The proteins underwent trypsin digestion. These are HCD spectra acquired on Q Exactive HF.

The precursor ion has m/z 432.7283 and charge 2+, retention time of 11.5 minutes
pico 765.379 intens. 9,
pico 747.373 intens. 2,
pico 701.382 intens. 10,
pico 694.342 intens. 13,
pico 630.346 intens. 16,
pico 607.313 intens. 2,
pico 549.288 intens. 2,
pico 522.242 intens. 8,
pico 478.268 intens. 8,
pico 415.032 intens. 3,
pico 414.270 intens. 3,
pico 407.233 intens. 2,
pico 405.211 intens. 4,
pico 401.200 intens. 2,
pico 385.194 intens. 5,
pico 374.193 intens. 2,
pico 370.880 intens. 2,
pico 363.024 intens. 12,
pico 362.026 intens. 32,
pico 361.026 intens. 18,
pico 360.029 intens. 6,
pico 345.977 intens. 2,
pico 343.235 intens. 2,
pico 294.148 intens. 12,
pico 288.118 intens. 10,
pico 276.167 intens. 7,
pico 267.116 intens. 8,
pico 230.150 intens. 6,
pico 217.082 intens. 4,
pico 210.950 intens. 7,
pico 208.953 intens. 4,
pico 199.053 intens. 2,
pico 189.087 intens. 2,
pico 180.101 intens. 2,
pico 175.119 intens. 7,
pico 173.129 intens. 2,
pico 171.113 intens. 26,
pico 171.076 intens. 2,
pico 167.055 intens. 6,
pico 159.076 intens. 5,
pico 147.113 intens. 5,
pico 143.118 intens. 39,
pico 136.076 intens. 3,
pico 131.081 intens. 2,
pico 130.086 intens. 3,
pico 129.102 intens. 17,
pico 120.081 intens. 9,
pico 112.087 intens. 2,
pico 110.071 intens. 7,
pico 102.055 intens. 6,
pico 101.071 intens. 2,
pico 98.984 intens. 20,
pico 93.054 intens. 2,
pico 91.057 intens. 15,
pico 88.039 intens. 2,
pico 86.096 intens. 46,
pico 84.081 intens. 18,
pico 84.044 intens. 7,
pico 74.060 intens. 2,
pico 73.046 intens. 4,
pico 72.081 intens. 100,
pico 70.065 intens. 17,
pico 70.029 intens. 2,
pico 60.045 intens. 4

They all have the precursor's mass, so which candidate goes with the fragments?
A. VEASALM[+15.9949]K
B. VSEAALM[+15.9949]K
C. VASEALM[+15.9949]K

C. b and y ions matched: 5 for A, 5 for B and 8 for C.

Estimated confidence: 99%
Matched peaks: S immonium 60.045 | V immonium 72.081 | E-H2O immonium 84.044 | K-NH3 immonium 84.081 | L/I immonium 86.096 | E immonium 102.055 | y1-H2O 129.102 | y1-NH3 130.086 | int. AS-CO 131.081 | a2 143.118 | y1 147.113 | int. AS 159.076 | b2 171.113 | int. SE-CO 189.087 | int. SE 217.082 | a3 230.150 | int. ASE 288.118 | y2 294.148 | y3-CH4SO 343.235 | y7-H2O++ 374.193 | int. SEAL 401.200 | y3 407.233 | y4-CH4SO 414.270 | y4 478.268 | y5 607.313 | y6-CH4SO 630.346 | y6 694.342 | y7-CH4SO 701.382 | y7-H2O 747.373 | y7 765.379